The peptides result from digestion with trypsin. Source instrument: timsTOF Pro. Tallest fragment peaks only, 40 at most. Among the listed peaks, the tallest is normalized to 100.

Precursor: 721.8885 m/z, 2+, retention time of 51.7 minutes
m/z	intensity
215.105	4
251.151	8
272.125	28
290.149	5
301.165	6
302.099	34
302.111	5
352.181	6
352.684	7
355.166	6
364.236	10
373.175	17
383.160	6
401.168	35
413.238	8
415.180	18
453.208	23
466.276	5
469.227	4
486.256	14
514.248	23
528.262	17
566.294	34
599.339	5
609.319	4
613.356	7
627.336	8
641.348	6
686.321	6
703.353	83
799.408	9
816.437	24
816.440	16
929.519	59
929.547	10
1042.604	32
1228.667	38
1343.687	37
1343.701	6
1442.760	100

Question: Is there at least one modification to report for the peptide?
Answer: Nope.

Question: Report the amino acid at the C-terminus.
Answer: It is arginine (R).

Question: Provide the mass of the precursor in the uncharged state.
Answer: The neutral mass is 1441.762 Da, from (m/z − 1.00728) × 2.

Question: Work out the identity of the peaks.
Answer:
ion	m/z
y2	290.149
y3	453.208
y4	566.294
y5	703.353
y6	816.437
y7	929.519
y8	1042.604
y10	1228.667
y11	1343.701
b2	215.105
b3	272.125
b4	401.168
b5	514.248
b6	627.336
y5-NH3	686.321
y6-NH3	799.408
b4-H2O	383.160
b6-H2O	609.319
a4	373.175
a5	486.256
a6	599.339
precursor	1442.760
LH internal	251.151
DGE internal	302.099
LLH internal	364.236
GEIL internal	413.238
DGEI internal	415.180

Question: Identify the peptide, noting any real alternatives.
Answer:
  VDGEILLHLYDR - very high

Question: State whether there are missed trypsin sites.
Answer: Count: 0.

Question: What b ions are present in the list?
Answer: b2, b3, b4, b5 and b6.

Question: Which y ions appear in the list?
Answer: y2, y3, y4, y5, y6, y7, y8, y10 and y11.